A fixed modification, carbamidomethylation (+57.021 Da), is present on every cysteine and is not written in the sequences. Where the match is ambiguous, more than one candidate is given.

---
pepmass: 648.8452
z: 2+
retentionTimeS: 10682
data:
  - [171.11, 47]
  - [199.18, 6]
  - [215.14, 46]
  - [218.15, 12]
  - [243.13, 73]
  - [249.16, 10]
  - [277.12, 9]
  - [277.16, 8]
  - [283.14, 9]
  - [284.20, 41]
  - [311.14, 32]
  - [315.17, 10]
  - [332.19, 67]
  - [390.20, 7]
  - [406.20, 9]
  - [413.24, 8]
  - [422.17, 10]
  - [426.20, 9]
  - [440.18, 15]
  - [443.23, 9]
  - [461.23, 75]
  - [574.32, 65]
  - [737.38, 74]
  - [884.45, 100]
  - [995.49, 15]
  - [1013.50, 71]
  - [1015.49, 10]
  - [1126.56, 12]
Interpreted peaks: 171.11 b2, 215.14 internal-IQ[Deamidated]-CO, 218.15 y2, 243.13 internal-IQ[Deamidated], 249.16 internal-YL-CO, 277.12 internal-Q[Deamidated]F, 277.16 internal-YL, 283.14 internal-FY-CO, 284.20 b3, 311.14 internal-FY, 315.17 y3-NH3, 332.19 y3, 390.20 internal-IQ[Deamidated]F, 406.20 internal-YLE, 413.24 b4, 440.18 internal-Q[Deamidated]FY, 443.23 y4-H2O, 461.23 y4, 574.32 y5, 737.38 y6, 884.45 y7, 995.49 y8-H2O, 1013.50 y8, 1126.56 y9
Peptide matches: {"GLIQ[Deamidated]FYLENAK": "99%"}
Modifications: deamidation on Q4 | Elemental formula: C61H93N13O18 | Monoisotopic mass: 1295.6762 Da | Share of listed intensity explained: 96% | Backbone bonds with an ion: 8 of 10

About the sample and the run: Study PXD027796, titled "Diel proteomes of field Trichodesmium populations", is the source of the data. Field populations of the nitrogen-fixing cyanobacterium Trichodesmium were sampled over a diel cycle in the subtropical Atlantic to follow day-night oscillations of the proteome. Colonies were collected in biological triplicate at several time points, and the study asks how photosynthesis and nitrogen fixation can occur together during the day. Sample conditions: organism: Trichodesmium; material: colonies of mixed morphology; setting: open ocean surface, subtropical Atlantic; extract: SDS protein extract, tryptic digest. Digestion was done with trypsin. Mass spectrometer: Q Exactive HF.